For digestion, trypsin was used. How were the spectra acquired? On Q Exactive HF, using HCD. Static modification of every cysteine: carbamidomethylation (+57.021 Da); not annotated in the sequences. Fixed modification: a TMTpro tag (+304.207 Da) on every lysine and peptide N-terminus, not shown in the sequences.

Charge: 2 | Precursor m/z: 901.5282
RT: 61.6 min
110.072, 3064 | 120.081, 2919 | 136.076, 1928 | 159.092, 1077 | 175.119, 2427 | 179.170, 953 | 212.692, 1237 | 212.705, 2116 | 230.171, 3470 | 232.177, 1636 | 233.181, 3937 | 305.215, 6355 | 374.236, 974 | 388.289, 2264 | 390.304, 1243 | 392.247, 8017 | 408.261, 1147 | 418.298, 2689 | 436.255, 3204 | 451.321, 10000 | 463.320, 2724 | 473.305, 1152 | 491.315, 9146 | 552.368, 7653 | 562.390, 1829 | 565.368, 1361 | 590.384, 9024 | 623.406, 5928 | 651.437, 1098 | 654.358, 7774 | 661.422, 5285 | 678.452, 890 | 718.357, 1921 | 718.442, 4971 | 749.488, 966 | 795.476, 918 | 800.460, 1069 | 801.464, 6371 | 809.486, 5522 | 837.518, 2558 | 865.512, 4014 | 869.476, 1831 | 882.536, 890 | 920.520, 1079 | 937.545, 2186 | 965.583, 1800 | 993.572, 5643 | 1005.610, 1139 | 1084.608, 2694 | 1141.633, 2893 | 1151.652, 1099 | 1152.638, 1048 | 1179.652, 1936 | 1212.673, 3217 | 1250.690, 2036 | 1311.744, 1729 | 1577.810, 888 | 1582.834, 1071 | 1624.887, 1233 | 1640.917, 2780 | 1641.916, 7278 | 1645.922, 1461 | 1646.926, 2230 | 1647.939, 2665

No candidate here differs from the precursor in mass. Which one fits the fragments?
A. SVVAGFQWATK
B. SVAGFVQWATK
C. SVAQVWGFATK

A, namely SVVAGFQWATK. How many b and y ions match? 18 for A, 12 for B and 8 for C.

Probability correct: 99%
Matched peaks: 451.321 y1 +K | 552.368 y2 +T | 623.406 y3 +A | 809.486 y4 +W | 937.545 y5 +Q | 1084.608 y6 +F | 1141.633 y7 +G | 1212.673 y8 +A | 1311.744 y9 +V | 392.247 b1 +S | 491.315 b2 +V | 590.384 b3 +V | 661.422 b4 +A | 718.442 b5 +G | 865.512 b6 +F | 993.572 b7 +Q | 1179.652 b8 +W | 1250.690 b9 +A | 920.520 y5-NH3 | 473.305 b2-H2O | 463.320 a2 | 562.390 a3 | 837.518 a6 | 1151.652 a8 | 120.081 imm(F) | 159.092 imm(W) | 305.215 cleaved tag